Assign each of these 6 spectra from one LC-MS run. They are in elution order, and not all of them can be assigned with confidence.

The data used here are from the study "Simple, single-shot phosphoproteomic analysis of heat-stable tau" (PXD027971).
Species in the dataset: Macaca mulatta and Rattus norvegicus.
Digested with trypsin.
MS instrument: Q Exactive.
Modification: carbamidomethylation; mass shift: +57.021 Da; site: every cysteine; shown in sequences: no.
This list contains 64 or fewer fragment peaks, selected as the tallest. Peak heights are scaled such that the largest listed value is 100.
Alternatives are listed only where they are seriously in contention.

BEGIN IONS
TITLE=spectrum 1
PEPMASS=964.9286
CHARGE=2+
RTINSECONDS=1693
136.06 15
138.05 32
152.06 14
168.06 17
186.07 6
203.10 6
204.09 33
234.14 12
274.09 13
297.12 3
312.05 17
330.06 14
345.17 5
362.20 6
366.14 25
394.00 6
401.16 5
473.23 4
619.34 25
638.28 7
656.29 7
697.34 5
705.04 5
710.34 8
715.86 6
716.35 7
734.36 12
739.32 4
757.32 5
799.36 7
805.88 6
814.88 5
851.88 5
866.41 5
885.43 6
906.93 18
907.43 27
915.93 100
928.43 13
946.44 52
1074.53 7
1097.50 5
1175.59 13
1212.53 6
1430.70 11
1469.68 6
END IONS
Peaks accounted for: 234.14 (y2 +SK), 362.20 (y3 +Q), 619.34 (y5 +KE), 734.36 (y6 +D), 946.44 (y8 +PD), 1074.53 (y9 +K), 1175.59 (y10 +T), 1430.70 (y13 +PSA), 715.86 (y13++), 203.10 (b2 +TT), 345.17 (y3-NH3), 473.23 (y4-H2O), 716.35 (y6-H2O), 928.43 (y8-H2O), 814.88 (y15-H3PO4++), 401.16 (b4-H3PO4), 656.29 (b7-H3PO4), 885.43 (b9-H3PO4), 1097.50 (b11-H3PO4), 1212.53 (b12-H3PO4), 915.93 (parent-H3PO4++)
Proposed sequence: TTES[Phospho]PSATKPDDKEQSK [98%]

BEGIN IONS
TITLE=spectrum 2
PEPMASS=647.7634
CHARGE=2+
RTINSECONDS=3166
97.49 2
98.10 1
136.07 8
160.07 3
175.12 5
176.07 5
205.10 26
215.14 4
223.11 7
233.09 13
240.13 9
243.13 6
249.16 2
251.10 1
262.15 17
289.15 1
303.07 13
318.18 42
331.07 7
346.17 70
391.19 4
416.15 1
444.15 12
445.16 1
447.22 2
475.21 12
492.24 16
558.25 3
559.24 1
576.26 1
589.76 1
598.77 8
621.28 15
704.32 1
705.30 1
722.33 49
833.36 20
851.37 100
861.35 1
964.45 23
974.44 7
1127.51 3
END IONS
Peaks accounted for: 175.12 (y1 +R), 262.15 (y2 +S), 391.19 (y3 +E), 492.24 (y4 +T), 621.28 (y5 +E), 722.33 (y6 +T), 851.37 (y7 +E), 964.45 (y8 +I), 1127.51 (y9 +Y), 331.07 (b2 +S[Phospho]Y), 444.15 (b3 +I), 704.32 (y6-H2O), 833.36 (y7-H2O), 233.09 (b2-H3PO4), 346.17 (b3-H3PO4), 475.21 (b4-H3PO4), 576.26 (b5-H3PO4), 705.30 (b6-H3PO4), 303.07 (a2), 416.15 (a3), 598.77 (parent-H3PO4++), 215.14 (int IE-CO), 243.13 (int IE), 136.07 (imm(Y))
Proposed sequence: S[Phospho]YIETETESR [99%]

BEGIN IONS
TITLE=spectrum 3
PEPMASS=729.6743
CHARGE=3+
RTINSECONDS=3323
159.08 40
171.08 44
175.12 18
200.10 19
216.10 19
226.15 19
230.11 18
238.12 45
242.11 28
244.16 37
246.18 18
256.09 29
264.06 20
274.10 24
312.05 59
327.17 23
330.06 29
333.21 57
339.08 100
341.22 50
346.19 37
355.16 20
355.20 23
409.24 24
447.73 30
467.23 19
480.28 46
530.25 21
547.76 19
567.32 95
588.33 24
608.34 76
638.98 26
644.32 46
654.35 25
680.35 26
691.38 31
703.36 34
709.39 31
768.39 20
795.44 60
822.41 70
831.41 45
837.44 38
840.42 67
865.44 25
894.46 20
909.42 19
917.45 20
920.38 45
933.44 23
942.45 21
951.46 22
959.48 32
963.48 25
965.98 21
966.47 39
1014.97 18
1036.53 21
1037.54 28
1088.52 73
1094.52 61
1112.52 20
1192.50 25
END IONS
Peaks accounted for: 246.18 (y2 +VK), 333.21 (y3 +S), 654.35 (y6 +SPH), 840.42 (y8 +GE), 1192.50 (y11 +GS[Phospho]Q), 1014.97 (y19++), 159.08 (b2 +SA), 822.41 (y8-H2O), 951.46 (y9-NH3), 1094.52 (y11-H3PO4), 547.76 (y11-H3PO4++), 917.45 (y18-H3PO4++), 965.98 (y19-H3PO4++), 238.12 (b3-H2O), 256.09 (int GES-H2O), 274.10 (int GES), 409.24 (int PPTL), 480.28 (int PPTLA), 608.34 (int PPTLAQ), 966.47 (y19-H3PO4++ isotope)
Proposed sequence: SAPPTLAQTQGS[Phospho]QGESPHSVK [55%]; alternatively SAPPTLAQTQGSQGES[Phospho]PHSVK [35%]
The doubt is over which residue is modified.

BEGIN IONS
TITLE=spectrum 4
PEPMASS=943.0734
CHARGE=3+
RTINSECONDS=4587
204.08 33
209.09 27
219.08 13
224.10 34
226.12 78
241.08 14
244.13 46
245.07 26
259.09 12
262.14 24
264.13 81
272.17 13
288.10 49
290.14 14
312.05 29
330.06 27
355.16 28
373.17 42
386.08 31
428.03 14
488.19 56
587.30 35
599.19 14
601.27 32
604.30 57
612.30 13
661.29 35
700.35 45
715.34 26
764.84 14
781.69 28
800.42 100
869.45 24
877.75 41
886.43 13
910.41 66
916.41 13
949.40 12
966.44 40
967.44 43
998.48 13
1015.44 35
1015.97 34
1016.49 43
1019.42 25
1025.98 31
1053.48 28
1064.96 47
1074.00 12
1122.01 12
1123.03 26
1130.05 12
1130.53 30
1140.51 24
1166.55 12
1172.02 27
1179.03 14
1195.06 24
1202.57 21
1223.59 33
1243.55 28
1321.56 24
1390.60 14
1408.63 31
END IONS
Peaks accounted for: 290.14 (y2 +DR), 604.30 (y5 +GKE), 800.42 (y7 +PV), 1321.56 (y11), 661.29 (y11++), 244.13 (b2 +DK), 373.17 (b3 +E), 488.19 (b4 +D), 601.27 (b5 +L), 700.35 (b6 +V), 1202.57 (b11), 869.45 (y8-H3PO4), 949.40 (y8-H2O), 998.48 (y9-H3PO4), 1223.59 (y11-H3PO4), 612.30 (y11-H3PO4++), 1390.60 (y12-H3PO4), 1015.44 (y18-H3PO4++), 1064.96 (y19-H3PO4++), 1179.03 (y21-H3PO4++), 1243.55 (y22-H3PO4++), 226.12 (b2-H2O), 355.16 (b3-H2O), 1408.63 (b13-H3PO4), 910.41 (parent-H3PO4+++), 245.07 (int ED)
Proposed sequence: DKEDLVCSAALHS[Phospho]PQES[Phospho]PVGKEDR [98%]

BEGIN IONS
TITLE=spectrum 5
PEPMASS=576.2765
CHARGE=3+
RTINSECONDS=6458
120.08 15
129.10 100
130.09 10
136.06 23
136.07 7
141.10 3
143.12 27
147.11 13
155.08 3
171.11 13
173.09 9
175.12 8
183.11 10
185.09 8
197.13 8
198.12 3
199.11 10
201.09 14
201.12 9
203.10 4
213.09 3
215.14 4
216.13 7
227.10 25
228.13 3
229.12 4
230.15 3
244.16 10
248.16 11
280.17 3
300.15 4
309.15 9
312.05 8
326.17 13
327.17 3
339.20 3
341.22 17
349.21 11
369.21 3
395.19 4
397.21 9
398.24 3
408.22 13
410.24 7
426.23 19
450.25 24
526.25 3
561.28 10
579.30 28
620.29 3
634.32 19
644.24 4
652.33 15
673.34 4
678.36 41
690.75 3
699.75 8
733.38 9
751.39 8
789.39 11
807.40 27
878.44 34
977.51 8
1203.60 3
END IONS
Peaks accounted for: 147.11 (y1 +K), 248.16 (y2 +T), 349.21 (y3 +T), 450.25 (y4 +T), 579.30 (y5 +E), 678.36 (y6 +V), 807.40 (y7 +E), 878.44 (y8 +A), 977.51 (y9 +V), 1203.60 (y11 +PE), 171.11 (b2 +GL), 129.10 (y1-H2O), 130.09 (y1-NH3), 561.28 (y5-H2O), 789.39 (y7-H2O), 327.17 (b4-H3PO4), 426.23 (b5-H3PO4), 652.33 (b7-H3PO4), 751.39 (b8-H3PO4), 143.12 (a2), 230.15 (a3), 173.09 (int AE-CO), 183.11 (int LS-H2O), 185.09 (int TT-H2O), 197.13 (int VP), 199.11 (int PE-CO), 201.09 (int AE), 201.12 (int LS), 203.10 (int TT), 227.10 (int PE), 229.12 (int EV), 300.15 (int EVA), 326.17 (int VPE), 397.21 (int PEVA), 526.25 (int PEVAE)
Proposed sequence: GLSS[Phospho]VPEVAEVETTTK [75%]; alternatively GLS[Phospho]SVPEVAEVETTTK [20%]
The doubt is over which residue is modified.

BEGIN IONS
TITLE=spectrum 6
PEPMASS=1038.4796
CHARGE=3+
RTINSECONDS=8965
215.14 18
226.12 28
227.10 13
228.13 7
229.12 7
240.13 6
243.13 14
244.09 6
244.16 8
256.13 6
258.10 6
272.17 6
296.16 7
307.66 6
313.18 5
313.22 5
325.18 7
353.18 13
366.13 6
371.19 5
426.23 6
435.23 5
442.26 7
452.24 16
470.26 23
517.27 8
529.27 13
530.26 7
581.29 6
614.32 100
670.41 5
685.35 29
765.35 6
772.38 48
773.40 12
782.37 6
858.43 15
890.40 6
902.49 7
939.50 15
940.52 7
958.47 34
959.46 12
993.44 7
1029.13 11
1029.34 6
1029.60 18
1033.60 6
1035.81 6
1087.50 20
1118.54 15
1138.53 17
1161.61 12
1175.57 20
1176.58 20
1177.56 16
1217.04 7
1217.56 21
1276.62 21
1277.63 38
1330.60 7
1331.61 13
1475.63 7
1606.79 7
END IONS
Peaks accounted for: 517.27 (y5), 614.32 (y6 +P), 307.66 (y6++), 685.35 (y7 +A), 772.38 (y8 +S), 958.47 (y9 +W), 1087.50 (y10 +E), 243.13 (b2 +EL), 371.19 (b4 +AG), 470.26 (b5 +V), 1217.04 (y22-H3PO4++), 296.16 (b3-H2O), 353.18 (b4-H2O), 452.24 (b5-H2O), 215.14 (a2), 442.26 (a5), 226.12 (int PQ), 228.13 (int QV), 244.09 (int NE), 256.13 (int SAP), 325.18 (int PQV)
Proposed sequence: ELAGVLPQVHGSWES[Phospho]LNEEWSAPPASSR [45%]; alternatively ELAGVLPQVHGS[Phospho]WESLNEEWSAPPASSR [45%]
The doubt is over which residue is modified.